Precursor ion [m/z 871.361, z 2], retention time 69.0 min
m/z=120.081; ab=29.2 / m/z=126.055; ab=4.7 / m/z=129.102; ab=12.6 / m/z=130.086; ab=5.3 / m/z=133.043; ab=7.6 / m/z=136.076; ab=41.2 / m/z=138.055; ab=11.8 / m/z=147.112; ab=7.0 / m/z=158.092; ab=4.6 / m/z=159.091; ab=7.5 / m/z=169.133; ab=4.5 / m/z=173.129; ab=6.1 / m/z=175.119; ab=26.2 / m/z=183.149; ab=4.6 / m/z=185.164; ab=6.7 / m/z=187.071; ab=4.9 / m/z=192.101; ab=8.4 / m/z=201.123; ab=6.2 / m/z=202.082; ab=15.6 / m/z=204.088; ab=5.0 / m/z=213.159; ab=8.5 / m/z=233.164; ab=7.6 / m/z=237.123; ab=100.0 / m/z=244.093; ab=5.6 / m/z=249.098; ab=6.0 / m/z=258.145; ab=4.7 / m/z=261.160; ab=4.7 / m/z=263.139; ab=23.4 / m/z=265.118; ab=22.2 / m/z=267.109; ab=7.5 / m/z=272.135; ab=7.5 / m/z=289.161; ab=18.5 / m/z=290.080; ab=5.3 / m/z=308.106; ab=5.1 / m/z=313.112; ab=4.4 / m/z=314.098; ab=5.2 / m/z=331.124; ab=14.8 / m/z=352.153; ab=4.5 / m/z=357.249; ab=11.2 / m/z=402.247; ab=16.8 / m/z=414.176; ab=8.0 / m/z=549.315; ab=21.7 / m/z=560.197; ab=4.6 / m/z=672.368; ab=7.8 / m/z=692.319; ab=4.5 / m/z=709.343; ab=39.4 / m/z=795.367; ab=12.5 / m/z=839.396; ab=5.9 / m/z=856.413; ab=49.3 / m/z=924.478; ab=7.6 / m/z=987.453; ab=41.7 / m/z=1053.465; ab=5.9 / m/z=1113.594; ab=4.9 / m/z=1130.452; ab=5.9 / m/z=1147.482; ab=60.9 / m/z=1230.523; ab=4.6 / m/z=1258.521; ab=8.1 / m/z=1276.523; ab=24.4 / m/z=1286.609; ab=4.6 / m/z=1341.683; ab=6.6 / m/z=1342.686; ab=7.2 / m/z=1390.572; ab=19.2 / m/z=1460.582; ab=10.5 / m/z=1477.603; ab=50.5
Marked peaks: 237.12 = a2, 1147.48 = y8, 1477.60 = y11, 856.41 = y6, 987.45 = y7, 136.08 = immonium Y, 709.34 = y5, 120.08 = immonium F, 175.12 = y1, 1276.52 = y9, 265.12 = b2, 549.32 = y4, 1390.57 = y10, 289.16 = y2, 402.25 = y3, 202.08 = int. SN, 331.12 = int. SNE, 1460.58 = y11-NH3, 1258.52 = y9-H2O, 233.16 = int. FL-CO, 133.04 = immonium C(cam), 272.14 = y2-NH3, 1130.45 = y8-NH3, 244.09 = int. NE, 290.08 = int. EC[Carbamidomethyl], 308.11 = int. FC[Carbamidomethyl], 261.16 = int. FL, 158.09 = y1-NH3, 692.32 = y5-NH3, 352.15 = b3, 313.11 = int. SNE-H2O
Suggested sequence: TYSNEC[Carbamidomethyl]MFC[Carbamidomethyl]FLNR
Reliability: 0.99
PTMs: carbamidomethylation on C6 and carbamidomethylation on C9; Backbone bonds with an ion: 11 of 12; Observed mass: 1740.707 Da

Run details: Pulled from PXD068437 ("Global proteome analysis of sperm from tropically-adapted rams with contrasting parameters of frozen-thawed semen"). In terms of species, the sample is from Ovis aries. Recorded for this sample: strain: hair sheep. Peptides were generated by digestion with trypsin. The instrument used was Q Exactive Plus.